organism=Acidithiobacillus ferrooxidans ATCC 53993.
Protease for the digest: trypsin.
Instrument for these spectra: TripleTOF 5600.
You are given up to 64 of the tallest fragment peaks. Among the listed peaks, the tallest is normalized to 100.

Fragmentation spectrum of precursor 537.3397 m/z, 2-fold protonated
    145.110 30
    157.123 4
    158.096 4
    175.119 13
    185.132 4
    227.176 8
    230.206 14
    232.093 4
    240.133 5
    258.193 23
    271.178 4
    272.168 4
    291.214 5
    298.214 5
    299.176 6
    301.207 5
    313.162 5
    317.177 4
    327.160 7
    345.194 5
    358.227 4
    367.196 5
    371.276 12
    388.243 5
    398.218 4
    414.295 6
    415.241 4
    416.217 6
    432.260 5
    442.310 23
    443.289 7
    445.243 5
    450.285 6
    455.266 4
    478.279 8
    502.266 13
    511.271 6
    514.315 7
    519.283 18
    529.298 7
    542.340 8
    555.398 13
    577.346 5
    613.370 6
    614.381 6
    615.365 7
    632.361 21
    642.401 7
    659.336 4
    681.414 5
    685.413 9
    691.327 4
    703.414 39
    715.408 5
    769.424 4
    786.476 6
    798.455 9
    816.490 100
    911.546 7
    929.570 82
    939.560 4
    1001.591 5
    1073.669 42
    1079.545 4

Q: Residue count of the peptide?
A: 9 amino acid residues.

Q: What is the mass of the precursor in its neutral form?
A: That works out to 1072.665 Da: (m/z − 1.00728) × 2.

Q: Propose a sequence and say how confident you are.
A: [iTRAQ4plex]-ILALSGSLR
Probability correct: 99%

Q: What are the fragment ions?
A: 145.110 [cleaved tag] | 175.119 [y1] | 232.093 [int SGS] | 258.193 [b1] | 271.178 [y2-NH3] | 298.214 [int LAL] | 371.276 [b2] | 432.260 [y4] | 442.310 [b3] | 502.266 [y5-NH3] | 519.283 [y5] | 555.398 [b4] | 632.361 [y6] | 703.414 [y7] | 786.476 [b7] | 816.490 [y8] | 1073.669 [p]

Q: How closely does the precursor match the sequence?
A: Since the calculated m/z is 537.3436, the error works out to -7.2 ppm.

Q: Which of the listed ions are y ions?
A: y1, y4, y5, y6, y7 and y8.

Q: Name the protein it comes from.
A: FMN reductase (A4H96_05275, A0A179BJQ6), residues 3 to 11 (other genes whose proteins hold it: 1).

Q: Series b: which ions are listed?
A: b1, b2, b3, b4 and b7.